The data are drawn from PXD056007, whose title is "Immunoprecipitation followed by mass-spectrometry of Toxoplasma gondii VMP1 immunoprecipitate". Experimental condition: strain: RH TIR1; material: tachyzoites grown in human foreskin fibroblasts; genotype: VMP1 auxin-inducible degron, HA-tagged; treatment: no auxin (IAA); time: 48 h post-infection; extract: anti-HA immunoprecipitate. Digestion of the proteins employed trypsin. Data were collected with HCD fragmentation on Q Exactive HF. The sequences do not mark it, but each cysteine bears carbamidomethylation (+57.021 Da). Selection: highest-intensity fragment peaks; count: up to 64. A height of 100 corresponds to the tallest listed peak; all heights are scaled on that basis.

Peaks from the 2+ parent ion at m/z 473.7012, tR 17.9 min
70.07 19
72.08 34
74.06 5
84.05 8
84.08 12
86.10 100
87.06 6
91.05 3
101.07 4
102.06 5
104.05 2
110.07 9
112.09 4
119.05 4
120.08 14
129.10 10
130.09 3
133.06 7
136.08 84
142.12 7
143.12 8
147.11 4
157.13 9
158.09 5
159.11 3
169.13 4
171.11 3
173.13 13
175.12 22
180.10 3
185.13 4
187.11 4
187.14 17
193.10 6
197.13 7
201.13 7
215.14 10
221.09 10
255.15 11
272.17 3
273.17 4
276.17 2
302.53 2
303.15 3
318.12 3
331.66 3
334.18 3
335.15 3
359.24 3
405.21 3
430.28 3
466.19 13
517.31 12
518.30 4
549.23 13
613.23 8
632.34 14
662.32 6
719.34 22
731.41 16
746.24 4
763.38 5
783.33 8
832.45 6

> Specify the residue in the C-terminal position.
Arginine, written R.

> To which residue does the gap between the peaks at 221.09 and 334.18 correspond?
Observed difference: 113.09. Matching residue: leucine or isoleucine (L/I). Residue mass: 113.08.

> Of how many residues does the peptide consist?
Length: 7 residues.

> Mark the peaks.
{"86.10": "immonium L/I", "136.08": "immonium Y", "719.34": "y6-64", "175.12": "y1", "549.23": "y4-64", "466.19": "y3", "221.09": "b2", "143.12": "internal GL-28", "783.33": "y6", "613.23": "y4", "662.32": "y5-64", "193.10": "a2", "158.09": "y1-17", "112.09": "immonium R-17", "171.11": "internal GL", "334.18": "b3", "335.15": "y2", "318.12": "y2-17", "104.05": "immonium M"}

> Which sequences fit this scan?
YGLM[+15.9949]MCR
Chance of being right: 0.98

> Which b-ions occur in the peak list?
b2 and b3.

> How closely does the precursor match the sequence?
Expected m/z 473.7008; deviation +0.8 ppm.

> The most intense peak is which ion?
m/z 86.10: immonium L/I, the immonium ion of leucine or isoleucine.

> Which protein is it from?
40S ribosomal protein S29, putative (BN1205_102430, A0A0F7UYM7), residues 32 to 38.